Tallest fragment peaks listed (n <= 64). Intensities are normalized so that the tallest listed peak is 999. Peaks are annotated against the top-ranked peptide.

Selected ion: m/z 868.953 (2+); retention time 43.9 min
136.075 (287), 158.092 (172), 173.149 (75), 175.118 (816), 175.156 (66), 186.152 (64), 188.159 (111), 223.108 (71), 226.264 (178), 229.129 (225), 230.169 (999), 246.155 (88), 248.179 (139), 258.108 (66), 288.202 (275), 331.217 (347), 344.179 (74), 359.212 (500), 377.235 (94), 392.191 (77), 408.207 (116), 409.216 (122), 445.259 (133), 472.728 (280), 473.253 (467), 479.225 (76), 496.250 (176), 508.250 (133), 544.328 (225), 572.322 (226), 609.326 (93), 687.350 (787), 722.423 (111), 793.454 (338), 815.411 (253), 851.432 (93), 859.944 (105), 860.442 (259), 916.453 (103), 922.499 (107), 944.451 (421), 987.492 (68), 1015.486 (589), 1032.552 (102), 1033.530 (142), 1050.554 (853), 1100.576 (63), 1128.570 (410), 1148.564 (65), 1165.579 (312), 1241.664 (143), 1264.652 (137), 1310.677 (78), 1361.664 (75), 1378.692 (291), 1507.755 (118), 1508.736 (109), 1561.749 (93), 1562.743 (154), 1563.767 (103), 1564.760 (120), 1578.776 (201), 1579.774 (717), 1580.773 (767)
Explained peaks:
- y1 +R, 175.118
- y2 +A, 246.155
- y3 +Y, 409.216
- y4 +S, 496.250
- y6 +LL, 722.423
- y7 +A, 793.454
- y8 +E, 922.499
- y9 +Q, 1050.554
- y10 +D, 1165.579
- y11 +V, 1264.652
- y12 +N, 1378.692
- b1 +(+229.16)-E, 359.212
- b2 +N, 473.253
- b3 +V, 572.322
- b4 +D, 687.350
- b5 +Q, 815.411
- b6 +E, 944.451
- b7 +A, 1015.486
- b8 +L, 1128.570
- b9 +L, 1241.664
- y1-NH3, 158.092
- y2-NH3, 229.129
- y3-NH3, 392.191
- y4-NH3, 479.225
- y9-H2O, 1032.552
- y9-NH3, 1033.530
- y10-NH3, 1148.564
- y12-NH3, 1361.664
- b10-H2O, 1310.677
- a1, 331.217
- a2, 445.259
- a3, 544.328
- a6, 916.453
- a7, 987.492
- a8, 1100.576
- prec-H2O++, 859.944
- prec-NH3++, 860.442
- internal QE, 258.108
- immonium Y, 136.075
- intact tag, 230.169
Leading candidate: (+229.16)-ENVDQEALLSYAR
Confidence: 0.99
Mods: a TMT 6/10/11-plex tag on the N-terminus
Chemical formula: C72[13C]4H122N19[15N]O26
Theoretical neutral mass: 1735.8944 Da
Taxon: Homo sapiens
Measured neutral mass: 1735.891 Da
Residues whose order the peaks leave open: none

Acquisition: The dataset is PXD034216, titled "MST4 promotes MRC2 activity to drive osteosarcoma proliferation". Taxonomy: Homo sapiens. The digesting enzyme was trypsin. Spectra were recorded on Orbitrap Fusion using HCD fragmentation.